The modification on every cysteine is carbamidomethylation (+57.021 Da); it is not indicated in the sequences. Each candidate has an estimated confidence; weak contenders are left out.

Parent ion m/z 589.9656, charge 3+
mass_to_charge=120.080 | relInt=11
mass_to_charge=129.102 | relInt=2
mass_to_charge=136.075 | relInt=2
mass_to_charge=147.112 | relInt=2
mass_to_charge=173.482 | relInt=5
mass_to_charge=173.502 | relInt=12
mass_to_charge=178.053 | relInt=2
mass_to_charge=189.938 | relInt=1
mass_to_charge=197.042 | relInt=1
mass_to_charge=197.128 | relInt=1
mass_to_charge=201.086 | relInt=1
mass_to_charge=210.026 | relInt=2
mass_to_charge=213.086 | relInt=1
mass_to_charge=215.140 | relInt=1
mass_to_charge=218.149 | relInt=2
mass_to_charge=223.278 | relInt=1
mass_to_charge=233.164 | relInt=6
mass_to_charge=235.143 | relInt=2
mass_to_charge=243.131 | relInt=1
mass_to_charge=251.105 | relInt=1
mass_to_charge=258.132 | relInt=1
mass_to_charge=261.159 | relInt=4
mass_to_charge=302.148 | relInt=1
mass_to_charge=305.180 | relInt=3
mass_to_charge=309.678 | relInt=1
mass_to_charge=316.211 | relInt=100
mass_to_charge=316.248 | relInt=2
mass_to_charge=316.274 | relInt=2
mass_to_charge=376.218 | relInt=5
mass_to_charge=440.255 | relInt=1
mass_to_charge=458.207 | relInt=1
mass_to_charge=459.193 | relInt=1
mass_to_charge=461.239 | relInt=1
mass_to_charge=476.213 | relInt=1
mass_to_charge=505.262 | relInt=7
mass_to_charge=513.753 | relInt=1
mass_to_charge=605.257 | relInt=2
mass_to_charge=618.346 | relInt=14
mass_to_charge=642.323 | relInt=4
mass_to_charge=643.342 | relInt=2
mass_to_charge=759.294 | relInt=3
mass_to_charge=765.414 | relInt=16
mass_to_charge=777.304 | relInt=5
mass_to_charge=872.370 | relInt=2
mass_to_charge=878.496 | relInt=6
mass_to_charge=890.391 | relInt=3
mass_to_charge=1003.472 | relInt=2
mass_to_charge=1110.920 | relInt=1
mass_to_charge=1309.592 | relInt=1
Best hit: QFAEEN[Deamidated]GLLFLEASAK
Assignment confidence: probable, 95%
Modified residues: deamidation on N6 | Calculated monoisotopic mass: 1766.8727 Da | Mass error: +1.3 ppm | Bond coverage: 11 of 15 | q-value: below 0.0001 | Protein match: Ras-related protein Rab-14 (Rab14, Q91V41) | Stretches of unproven order: Q1-E4, N6-G7
Matched peaks:
imm(F) 120.080
y1-18 129.102
y1 147.112
y2 218.149
y3 305.180
y6(2+) 309.678
y4 376.218
b4-18 458.207
internal FLEA 461.239
b4 476.213
y5 505.262
b5 605.257
y6 618.346
b7-18 759.294
y7 765.414
b7 777.304
b8-18 872.370
y8 878.496
b8 890.391
b9 1003.472

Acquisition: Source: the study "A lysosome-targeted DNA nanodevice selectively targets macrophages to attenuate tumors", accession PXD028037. Derived from Mus musculus. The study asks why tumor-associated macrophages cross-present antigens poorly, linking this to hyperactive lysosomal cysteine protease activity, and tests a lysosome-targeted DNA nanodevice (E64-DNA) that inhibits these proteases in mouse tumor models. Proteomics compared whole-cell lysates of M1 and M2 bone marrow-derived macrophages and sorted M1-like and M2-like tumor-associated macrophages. The proteins were cleaved with trypsin. Setup: Orbitrap Fusion Lumos, HCD.